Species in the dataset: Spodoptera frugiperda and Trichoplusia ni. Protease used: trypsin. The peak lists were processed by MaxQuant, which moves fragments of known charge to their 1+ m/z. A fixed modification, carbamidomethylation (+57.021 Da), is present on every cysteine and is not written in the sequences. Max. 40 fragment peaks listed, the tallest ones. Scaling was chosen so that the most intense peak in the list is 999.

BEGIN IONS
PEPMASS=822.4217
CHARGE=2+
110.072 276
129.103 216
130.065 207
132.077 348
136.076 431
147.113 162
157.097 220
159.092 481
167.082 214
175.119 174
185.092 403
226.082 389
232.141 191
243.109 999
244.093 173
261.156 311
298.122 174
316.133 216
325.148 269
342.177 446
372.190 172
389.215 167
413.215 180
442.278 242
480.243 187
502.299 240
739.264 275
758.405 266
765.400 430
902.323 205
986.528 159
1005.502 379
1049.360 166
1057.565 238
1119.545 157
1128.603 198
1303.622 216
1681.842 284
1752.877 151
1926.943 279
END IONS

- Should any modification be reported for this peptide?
  Nope.

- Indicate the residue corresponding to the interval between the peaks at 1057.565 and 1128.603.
  Difference 71.038, in line with alanine (A) (residue mass 71.037).

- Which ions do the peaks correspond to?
  129.103 is y1-H2O; 147.113 is y1; 261.156 is y2; 372.190 is y3-NH3; 389.215 is y3; 502.299 is y4; 986.528 is y8; 1057.565 is y9; 1128.603 is y10

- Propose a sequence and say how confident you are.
  ISPSMAADQQLLQNK - high

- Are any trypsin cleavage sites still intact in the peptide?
  There are none.

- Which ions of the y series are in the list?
  y1, y2, y3, y4, y8, y9 and y10.

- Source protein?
  SFRICE_022456 (SFRICE_022456, A0A2H1W5C8, Spodoptera frugiperda), residues 93 to 107.